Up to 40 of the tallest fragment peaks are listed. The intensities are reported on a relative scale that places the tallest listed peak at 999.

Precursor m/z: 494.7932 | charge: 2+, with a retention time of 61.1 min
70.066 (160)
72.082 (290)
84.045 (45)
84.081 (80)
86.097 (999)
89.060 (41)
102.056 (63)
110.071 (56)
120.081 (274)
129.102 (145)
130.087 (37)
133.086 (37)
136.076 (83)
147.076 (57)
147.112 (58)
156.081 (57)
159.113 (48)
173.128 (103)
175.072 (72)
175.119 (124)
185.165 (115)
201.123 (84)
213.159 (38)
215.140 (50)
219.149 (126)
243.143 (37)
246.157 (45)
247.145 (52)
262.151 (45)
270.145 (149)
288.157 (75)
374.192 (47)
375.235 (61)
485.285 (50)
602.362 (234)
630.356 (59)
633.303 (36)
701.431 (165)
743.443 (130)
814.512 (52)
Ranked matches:
#1 SSLVNLLSR (99%)
Formula: C42H77N13O14; Calculated monoisotopic mass: 987.5713 Da; Mass error: +0.6 ppm; Matched intensity: 59%; Bond coverage: 6 of 8; Source protein: 5-taurinomethyluridine-[tRNA] synthase subunit GTPB3, mitochondrial (GTPBP3, Q969Y2); Protein's organism: Homo sapiens; Residues whose order the peaks leave open: N5-L6
Matched peaks: imm. V at 72.082, imm. L/I at 86.097, a2 at 147.076, SL-CO internal at 173.128, b2 at 175.072, y1 at 175.119, LV-CO internal at 185.165, SL internal at 201.123, LV internal at 213.159, y2 at 262.151, b3-H2O at 270.145, b3 at 288.157, y3 at 375.235, y5 at 602.362, y6 at 701.431, y7 at 814.512

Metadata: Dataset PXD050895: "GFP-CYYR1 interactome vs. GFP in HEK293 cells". Sample: Homo sapiens. The sample: strain: HEK293; material: cell lysate; extract: GFP-Trap affinity pull-down. Digestion enzyme: trypsin. Fragmentation: HCD; instrument: Q Exactive HF-X.